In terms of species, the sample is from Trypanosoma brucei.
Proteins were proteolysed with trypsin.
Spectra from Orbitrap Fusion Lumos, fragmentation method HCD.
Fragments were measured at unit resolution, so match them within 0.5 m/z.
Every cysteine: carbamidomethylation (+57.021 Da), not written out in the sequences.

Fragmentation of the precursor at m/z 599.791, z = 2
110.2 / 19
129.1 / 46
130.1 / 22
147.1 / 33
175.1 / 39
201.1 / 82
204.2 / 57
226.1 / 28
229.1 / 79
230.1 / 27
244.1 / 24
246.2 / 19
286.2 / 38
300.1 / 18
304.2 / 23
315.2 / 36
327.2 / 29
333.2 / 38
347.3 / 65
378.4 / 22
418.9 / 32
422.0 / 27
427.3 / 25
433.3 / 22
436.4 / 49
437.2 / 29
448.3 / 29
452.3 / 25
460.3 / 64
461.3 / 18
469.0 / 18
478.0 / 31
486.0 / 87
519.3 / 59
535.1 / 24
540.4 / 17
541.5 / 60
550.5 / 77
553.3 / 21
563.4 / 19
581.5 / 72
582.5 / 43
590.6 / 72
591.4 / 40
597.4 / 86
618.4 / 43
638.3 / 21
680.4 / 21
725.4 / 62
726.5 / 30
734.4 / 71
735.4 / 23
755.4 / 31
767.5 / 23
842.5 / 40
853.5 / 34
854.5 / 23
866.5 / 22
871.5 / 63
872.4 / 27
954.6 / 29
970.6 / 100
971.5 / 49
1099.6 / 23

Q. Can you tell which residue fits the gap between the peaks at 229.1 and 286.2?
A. Subtraction gives 57.1, which matches the residue mass of glycine (G) (57.0).

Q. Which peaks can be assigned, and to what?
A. 970.6 = y10 | 486.0 = y10++ | 201.1 = a2 | 229.1 = b2 | 550.5 = y11++ | 590.6 = prec-H2O++ | 519.3 = y5 | 204.2 = y2 | 971.5 = y10 isotope | 129.1 = y1-H2O | 618.4 = y6 | 842.5 = y8 | 286.2 = b3 | 333.2 = y3 | 147.1 = y1 | 755.4 = y7 | 448.3 = y4 | 422.0 = y8++ | 1099.6 = y11 | 866.5 = b9 | 378.4 = y7++ | 553.3 = a6 | 680.4 = b7 | 110.2 = imm H | 563.4 = b6-H2O

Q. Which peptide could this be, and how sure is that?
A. VEGASHVADEGK [secure, 99%]

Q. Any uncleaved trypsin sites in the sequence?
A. Count: 0.

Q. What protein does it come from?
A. REH2 DRSM domain-containing protein (Tb03.26J7.370, Q580M1), residues 1343 to 1354.

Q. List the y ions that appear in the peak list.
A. y1, y2, y3, y4, y5, y6, y7, y8, y10 and y11.